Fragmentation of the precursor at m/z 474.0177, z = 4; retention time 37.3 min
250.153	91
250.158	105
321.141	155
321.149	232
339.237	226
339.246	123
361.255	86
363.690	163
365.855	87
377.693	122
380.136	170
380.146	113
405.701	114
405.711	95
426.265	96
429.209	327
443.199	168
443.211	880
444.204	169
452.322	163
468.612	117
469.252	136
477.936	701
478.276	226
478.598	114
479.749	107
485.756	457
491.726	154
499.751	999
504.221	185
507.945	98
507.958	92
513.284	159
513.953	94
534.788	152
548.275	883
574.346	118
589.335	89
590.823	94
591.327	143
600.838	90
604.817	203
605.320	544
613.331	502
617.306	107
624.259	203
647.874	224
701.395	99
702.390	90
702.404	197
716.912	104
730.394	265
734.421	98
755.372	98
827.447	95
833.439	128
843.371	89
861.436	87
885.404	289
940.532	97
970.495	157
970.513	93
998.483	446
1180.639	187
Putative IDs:
1) HMESRIMIPLKISPLQ (good, 90%)
Mass error: +2.2 ppm
Bonds covered: 6 of 15
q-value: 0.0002
Protein match: Protein NipSnap homolog 1 (Nipsnap1, O55125)
Position in protein: 269-284
Precursor neutral mass: 1892.042 Da
Order taken from the database: H1-R5, K11-Q16
Ions assigned:
mz,ion
321.149,b5++
377.693,b6++ +I
885.404,b7 +M
443.211,b7++
998.483,b8 +I
499.751,b8++
548.275,b9++ +P
365.855,b9+++
604.817,b10++ +L
380.136,b3-H2O
624.259,b5-NH3
970.495,a8
339.237,internal PLK
452.322,internal IPLK
504.221,internal MESR

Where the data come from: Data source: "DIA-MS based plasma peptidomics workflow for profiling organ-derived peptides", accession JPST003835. Species of origin: Mus musculus. Digestion enzyme: none used. Measurements were performed with timsTOF HT as the instrument.